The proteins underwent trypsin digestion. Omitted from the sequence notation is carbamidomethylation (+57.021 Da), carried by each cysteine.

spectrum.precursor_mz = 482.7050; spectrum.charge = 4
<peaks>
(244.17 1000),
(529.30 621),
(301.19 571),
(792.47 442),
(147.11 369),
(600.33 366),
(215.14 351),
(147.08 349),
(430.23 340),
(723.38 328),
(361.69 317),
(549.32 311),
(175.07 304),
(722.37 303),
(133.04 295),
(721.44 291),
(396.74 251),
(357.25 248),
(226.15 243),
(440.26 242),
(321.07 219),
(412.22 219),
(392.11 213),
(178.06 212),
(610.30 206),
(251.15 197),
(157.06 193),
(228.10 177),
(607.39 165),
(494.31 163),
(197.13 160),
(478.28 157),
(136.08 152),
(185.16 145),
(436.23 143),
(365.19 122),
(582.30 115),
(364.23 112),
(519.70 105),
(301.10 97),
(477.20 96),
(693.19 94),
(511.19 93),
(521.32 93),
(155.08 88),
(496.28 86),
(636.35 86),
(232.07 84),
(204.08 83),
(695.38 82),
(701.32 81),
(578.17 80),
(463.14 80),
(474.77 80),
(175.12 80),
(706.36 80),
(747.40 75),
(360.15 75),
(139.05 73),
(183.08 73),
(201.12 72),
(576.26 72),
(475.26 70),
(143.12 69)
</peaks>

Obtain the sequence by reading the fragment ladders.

In neutral form, the 4+ precursor at m/z 482.7050 has a mass of 1926.791 Da.

Series: y; read from: C-terminus; start: water plus a proton (19.018):
y1 147.11: +128.09 = K
y2 244.17: +97.06 = P
y3 301.19: +57.02 = G
y4 430.23: +129.04 = E
y5 529.30: +99.07 = V
y6 600.33: +71.03 = A
y7 747.40: +147.07 = F
MH+ exceeds the last y ion by 1180.40, corresponding to an unassigned stretch

Reading the b ions from the N-terminus, with a proton (1.007) as the start:
b2 321.07: +320.06 = possibly C(+57.02) + C(+57.02)
b3 392.11: +71.04 = A
b4 463.14: +71.03 = A
b5 578.17: +115.03 = D
b6 693.19: +115.02 = D

Joining the ladders at b 693.19 and y 747.40: 488.22 = an unassigned stretch

Putting the steps together: [gap 320.06]AADD[gap 488.22]FAVEGPK. This is not a full sequence.

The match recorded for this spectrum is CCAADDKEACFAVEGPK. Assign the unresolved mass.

Gap 320.06 -> C(cam)C(cam) (320.061)
Gap 488.22 -> KEAC(cam) (488.205)
The peptide's calculated mass is 1926.791 Da.

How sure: firm
Assigned peaks:
a1 133.04
y1 147.11
y2-H2O 226.15
y2 244.17
y3 301.19
b2 321.07
b3 392.11
y4-H2O 412.22
y4 430.23
b4 463.14
b9^2 511.19
y5 529.30
b5 578.17
y6 600.33
b6 693.19
y7 747.40